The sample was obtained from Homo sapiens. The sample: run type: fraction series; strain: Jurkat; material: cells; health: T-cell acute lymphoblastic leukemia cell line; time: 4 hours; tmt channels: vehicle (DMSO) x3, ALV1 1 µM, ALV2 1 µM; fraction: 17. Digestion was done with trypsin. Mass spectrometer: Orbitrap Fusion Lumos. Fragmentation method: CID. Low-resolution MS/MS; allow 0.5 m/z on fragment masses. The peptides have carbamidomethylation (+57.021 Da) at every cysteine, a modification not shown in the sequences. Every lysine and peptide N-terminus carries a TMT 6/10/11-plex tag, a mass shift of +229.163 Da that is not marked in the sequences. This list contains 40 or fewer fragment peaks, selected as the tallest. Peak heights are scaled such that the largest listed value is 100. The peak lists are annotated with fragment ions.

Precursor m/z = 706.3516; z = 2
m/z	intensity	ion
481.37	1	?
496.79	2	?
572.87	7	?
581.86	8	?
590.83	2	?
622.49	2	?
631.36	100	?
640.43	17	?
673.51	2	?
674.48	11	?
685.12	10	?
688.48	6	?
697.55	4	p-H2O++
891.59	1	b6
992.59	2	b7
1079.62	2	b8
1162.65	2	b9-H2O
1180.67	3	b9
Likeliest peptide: LSSEMNTSTVN (90%)
Mods: only the fixed ones
Elemental formula: C54[13C]4H99N14[15N]O23S
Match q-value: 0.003
Source protein: Lamin-B1 (LMNB1, P20700)
Organism: Homo sapiens